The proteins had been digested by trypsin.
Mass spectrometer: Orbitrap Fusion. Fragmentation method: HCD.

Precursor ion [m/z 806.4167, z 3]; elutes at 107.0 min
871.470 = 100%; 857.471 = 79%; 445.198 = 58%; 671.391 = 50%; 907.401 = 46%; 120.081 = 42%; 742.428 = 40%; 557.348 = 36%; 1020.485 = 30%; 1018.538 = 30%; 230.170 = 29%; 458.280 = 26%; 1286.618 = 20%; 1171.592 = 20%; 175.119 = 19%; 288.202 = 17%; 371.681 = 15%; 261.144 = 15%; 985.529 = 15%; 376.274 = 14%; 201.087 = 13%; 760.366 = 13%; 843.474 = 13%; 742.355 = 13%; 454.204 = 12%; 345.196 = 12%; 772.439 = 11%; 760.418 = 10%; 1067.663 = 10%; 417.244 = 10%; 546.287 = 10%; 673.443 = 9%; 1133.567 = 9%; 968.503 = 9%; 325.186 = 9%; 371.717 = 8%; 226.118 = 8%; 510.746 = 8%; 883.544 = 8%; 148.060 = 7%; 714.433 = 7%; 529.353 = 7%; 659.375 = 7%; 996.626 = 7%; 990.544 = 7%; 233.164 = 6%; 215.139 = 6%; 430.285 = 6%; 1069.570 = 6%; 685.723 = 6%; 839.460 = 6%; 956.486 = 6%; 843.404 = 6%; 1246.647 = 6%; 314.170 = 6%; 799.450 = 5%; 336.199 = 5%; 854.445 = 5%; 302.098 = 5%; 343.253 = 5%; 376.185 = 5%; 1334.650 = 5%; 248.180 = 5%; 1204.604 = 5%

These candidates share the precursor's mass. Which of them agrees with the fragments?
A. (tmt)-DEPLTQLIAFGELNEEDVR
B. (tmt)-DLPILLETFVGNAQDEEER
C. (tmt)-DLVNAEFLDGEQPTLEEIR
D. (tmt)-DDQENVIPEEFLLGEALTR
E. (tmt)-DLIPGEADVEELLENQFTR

Best fit: C
Totals of matched b and y ions: 2 for A, 3 for B, 18 for C, 2 for D and 3 for E.

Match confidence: high, 99%
Fragment ions: Imm-F 120.081, y1+ 175.119, internal-AE 201.087, internal-TL 215.139, internal-QP 226.118, intact tag 230.170, y2+ 288.202, internal-DGE 302.098, b1+ 345.196, internal-FLD 376.185, y3+ 417.244, a2+ 430.285, b2+ 458.280, a3+ 529.353, y4+ 546.287, b3+ 557.348, y5+ 659.375, b4+ 671.391, a5+ 714.433, b5+ 742.428, y6+ 760.418, y7-H2O+ 839.460, a6+ 843.474, b6-NH3+ 854.445, y7+ 857.471, b6+ 871.470, y8-NH3+ 968.503, y8+ 985.529, a7+ 990.544, b7+ 1018.538, y10+ 1171.592, b9+ 1246.647, y11+ 1286.618